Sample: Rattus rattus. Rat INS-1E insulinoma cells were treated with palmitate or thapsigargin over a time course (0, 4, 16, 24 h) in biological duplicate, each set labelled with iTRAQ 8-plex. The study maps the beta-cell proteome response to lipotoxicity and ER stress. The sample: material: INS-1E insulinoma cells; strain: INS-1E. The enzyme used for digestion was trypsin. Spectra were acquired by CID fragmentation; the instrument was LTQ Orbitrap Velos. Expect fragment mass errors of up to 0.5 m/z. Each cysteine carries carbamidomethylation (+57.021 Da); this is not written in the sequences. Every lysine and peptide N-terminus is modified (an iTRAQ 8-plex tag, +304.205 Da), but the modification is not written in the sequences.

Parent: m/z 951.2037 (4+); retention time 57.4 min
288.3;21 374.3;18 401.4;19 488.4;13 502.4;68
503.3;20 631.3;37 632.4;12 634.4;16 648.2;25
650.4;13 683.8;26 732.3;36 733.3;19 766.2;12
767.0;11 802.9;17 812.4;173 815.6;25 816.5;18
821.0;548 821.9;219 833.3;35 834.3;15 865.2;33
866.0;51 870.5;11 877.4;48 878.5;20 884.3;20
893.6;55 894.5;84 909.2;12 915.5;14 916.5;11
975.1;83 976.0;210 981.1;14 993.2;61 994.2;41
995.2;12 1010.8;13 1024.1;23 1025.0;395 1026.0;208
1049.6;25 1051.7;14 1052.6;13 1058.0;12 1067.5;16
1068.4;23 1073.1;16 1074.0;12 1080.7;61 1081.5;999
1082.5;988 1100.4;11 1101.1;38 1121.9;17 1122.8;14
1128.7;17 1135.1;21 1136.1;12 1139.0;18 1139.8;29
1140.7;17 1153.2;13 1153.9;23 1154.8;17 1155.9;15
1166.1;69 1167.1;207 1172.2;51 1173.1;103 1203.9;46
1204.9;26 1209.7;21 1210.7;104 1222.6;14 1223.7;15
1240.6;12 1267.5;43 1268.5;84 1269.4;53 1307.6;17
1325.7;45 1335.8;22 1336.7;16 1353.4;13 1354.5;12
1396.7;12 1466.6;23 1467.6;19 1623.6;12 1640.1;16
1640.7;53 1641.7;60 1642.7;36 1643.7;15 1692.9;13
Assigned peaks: y2 = 288.3 | y4 = 502.4 | y5 = 631.3 | y6 = 732.3 | y7 = 833.3 | y10 = 1267.5 | y13 = 1640.7 | y13++ = 821.0 | y14++ = 877.4 | b7 = 1080.7 | b15++ = 975.1 | b16++ = 1025.0 | b17++ = 1081.5 | b19++ = 1203.9 | b20++ = 1268.5 | y7-H2O = 815.6 | y20-H2O++ = 1210.7 | y4 isotope = 503.3 | y5 isotope = 632.4 | y6 isotope = 733.3 | y7 isotope = 834.3
Ranked matches:
* VADEM[Oxidation]DVNIGHEVGYVIPFENCCTTETILR	0.99
Modifications: oxidation on M5
Molecular formula: C156[13C]7H257N42[15N]O55S3
Calculated monoisotopic mass: 3800.8003 Da
Intensity explained: 42%
Backbone bonds with an ion: 11 of 29
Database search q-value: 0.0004
Observed mass: 3800.786 Da